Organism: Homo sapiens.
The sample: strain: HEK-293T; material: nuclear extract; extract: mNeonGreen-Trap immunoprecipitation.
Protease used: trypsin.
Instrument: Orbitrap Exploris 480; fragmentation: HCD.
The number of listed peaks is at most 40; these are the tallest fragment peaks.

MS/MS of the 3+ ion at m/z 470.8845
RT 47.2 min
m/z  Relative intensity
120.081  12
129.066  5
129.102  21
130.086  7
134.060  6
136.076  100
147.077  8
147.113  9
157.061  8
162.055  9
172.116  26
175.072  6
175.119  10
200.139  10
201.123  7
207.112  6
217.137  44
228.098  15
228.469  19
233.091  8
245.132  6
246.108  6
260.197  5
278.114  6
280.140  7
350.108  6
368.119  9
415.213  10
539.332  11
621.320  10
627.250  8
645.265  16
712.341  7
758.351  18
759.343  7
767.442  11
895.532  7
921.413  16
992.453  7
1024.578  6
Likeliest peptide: MLSSAYIS[+27.9949]DHMK (90%)
Modified residues: formylation on S8; Calculated monoisotopic mass: 1409.6319 Da; Backbone bonds with an ion: 7 of 11; Protein match: Myc-associated zinc finger protein (MAZ, P56270); Protein positions: 400-411; Organism: Homo sapiens; Precursor neutral mass: 1409.632 Da
Peak identities:
m/z 129.102: y1-H2O
m/z 130.086: y1-NH3
m/z 136.076: imm. Y
m/z 147.077: internal SS-CO
m/z 147.113: y1
m/z 157.061: internal SS-H2O
m/z 175.072: internal SS
m/z 201.123: internal LS
m/z 217.137: a2
m/z 228.098: internal SSA-H2O
m/z 245.132: b2
m/z 246.108: internal SSA
m/z 350.108: internal S[+27.9949]DH-H2O
m/z 368.119: internal S[+27.9949]DH
m/z 415.213: y3
m/z 645.265: y5
m/z 758.351: y6
m/z 921.413: y7
m/z 992.453: y8